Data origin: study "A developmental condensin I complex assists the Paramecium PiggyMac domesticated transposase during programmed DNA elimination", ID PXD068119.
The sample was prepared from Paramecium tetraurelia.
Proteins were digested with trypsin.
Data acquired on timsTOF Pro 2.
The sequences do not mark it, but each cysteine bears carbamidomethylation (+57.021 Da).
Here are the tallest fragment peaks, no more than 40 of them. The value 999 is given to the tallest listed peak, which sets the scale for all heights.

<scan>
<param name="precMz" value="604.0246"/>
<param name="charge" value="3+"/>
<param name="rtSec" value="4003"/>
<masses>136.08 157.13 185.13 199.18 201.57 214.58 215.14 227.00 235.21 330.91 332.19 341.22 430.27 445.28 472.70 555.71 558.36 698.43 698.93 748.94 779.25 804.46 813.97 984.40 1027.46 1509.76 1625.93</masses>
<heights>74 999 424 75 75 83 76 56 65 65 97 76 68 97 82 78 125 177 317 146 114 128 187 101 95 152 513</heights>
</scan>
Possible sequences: {"ALETPQRPFLVILGGAK": "strong"}
Modifications: none | Theoretical neutral mass: 1809.0513 Da | Precursor mass error: +0.4 ppm | Bonds covered: 6 of 16 | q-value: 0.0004 | Stretches of unproven order: A1-L2, P5-V11, G14-K17
Annotation: 157.13: a2 | 185.13: b2 | 332.19: y4 | 341.22: internal ILGG | 445.28: y5 | 558.36: y6 | 698.43: y13++ | 748.94: y14++ | 804.46: y15-H2O++ | 1625.93: y15